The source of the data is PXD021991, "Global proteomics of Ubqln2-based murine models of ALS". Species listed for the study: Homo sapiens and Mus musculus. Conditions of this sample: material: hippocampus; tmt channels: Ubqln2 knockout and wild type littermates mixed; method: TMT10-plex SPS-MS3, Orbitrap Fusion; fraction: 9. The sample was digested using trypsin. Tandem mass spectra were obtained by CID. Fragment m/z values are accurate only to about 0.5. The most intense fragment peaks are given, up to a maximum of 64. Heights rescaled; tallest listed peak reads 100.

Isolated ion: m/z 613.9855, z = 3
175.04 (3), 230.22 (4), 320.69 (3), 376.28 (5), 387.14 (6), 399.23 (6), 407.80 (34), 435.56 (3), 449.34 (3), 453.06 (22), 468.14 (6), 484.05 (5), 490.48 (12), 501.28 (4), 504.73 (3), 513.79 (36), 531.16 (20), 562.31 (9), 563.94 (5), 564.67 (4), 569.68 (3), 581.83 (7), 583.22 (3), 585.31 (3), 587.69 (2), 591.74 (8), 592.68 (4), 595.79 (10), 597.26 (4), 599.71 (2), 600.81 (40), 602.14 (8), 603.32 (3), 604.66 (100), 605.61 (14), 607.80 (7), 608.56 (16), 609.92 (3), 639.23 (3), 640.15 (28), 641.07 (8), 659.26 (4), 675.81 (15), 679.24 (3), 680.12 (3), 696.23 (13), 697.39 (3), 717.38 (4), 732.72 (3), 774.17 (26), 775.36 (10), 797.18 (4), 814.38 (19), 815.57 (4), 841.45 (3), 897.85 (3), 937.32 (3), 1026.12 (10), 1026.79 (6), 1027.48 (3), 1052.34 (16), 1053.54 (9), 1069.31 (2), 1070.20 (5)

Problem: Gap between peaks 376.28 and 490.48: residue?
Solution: Difference 114.20, in line with asparagine (N) (residue mass 114.04).

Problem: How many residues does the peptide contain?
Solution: The peptide is 12 residues long.

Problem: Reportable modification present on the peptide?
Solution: Yes, list a TMT 6/10/11-plex tag on the N-terminus, carbamidomethylation on C6 and a TMT 6/10/11-plex tag on K12.

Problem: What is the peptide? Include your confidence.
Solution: (tmt)-DHSAPC(cam)EPLNNK(tmt), probability 99%

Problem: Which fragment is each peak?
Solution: y1 at 376.28, y5²⁺ at 407.80, b6²⁺ at 449.34, y2 at 490.48, b7²⁺ at 513.79, b8²⁺ at 562.31, y8-H2O²⁺ at 591.74, y8²⁺ at 600.81, y3 at 604.66, y3 isotope at 605.61, b4 at 640.15, b4 isotope at 641.07, b10²⁺ at 675.81, y4 at 717.38, b11²⁺ at 732.72, y5 at 814.38, y5 isotope at 815.57, b7 at 1026.12

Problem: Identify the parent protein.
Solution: ATP-binding cassette sub-family A member 9 (Abca9, Q8K449, Mus musculus), residues 154 to 165.

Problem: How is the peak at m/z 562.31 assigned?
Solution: Peak at m/z 562.31, assigned b8²⁺: the first 8 residues (DHSAPCEP), charge 2+.

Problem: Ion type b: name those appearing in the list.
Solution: b4, b6, b7, b8, b10 and b11.